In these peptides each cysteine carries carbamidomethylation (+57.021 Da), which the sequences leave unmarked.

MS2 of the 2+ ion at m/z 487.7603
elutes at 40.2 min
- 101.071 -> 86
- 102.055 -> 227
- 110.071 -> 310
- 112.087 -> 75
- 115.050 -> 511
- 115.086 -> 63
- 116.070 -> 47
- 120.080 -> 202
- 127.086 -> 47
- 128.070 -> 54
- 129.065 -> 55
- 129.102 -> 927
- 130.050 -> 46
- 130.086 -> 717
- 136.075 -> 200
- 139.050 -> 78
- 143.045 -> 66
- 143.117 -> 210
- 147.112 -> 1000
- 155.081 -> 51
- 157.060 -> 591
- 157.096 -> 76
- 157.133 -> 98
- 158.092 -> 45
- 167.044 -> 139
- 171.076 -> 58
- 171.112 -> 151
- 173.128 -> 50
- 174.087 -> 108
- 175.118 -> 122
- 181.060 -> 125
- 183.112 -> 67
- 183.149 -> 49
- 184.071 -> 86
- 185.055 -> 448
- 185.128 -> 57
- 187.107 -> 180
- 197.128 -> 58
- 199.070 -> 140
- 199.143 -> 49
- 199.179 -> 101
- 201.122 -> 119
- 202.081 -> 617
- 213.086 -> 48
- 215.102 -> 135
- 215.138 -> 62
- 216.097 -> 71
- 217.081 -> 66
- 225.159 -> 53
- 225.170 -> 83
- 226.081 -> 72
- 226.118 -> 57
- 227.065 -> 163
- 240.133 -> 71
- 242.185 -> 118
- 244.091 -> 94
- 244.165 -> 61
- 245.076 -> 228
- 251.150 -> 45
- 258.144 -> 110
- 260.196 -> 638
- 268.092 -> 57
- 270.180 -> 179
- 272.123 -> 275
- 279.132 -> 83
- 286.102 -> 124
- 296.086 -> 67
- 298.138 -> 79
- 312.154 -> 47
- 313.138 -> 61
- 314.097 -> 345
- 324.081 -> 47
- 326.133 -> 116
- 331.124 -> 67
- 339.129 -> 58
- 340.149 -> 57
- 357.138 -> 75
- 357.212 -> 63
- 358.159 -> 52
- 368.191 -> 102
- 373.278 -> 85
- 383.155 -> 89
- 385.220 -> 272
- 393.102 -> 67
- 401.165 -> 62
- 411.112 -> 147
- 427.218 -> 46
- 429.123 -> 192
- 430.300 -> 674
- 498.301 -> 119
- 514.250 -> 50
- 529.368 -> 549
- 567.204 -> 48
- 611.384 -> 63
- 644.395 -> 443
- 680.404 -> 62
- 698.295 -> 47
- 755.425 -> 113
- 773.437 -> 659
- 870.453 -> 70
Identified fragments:
102.055 imm. E
129.102 y1-H2O
130.086 y1-NH3
143.117 int GL-CO
147.112 y1
157.096 int VG
171.112 int GL
174.087 a2
184.071 b2-H2O
185.055 b2-NH3
187.107 int DV-CO
202.081 b2
215.102 int DV
216.097 int NE-CO
217.081 int ED-CO
226.081 int NE-H2O
227.065 int ED-H2O
242.185 y2-H2O
244.091 int NE
245.076 int ED
260.196 y2
270.180 int VGL
272.123 int DVG
314.097 b3-NH3
331.124 b3
373.278 y3
401.165 int EDVG
429.123 b4-NH3
430.300 y4
529.368 y5
644.395 y6
698.295 b7-NH3
755.425 y7-H2O
773.437 y7
870.453 y8-NH3
Best candidate: SNEDVGLLK
Match probability: 99%
Runners-up: none found
PTMs: none | Calculated mass: 973.5080 Da | Mass error: -2.0 ppm | Explained intensity: 61% | Bond coverage: 7 of 8 | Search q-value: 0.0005

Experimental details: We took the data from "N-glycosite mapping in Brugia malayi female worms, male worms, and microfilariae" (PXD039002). Species of origin: Brugia malayi. The sample: material: microfilariae; time: microfilariae; treatment: PNGase F deglycosylation in 18O water; extract: total tryptic peptides (no enrichment). Protein digestion was performed with trypsin. The mass spectrometer used was Q Exactive, with HCD as the fragmentation method.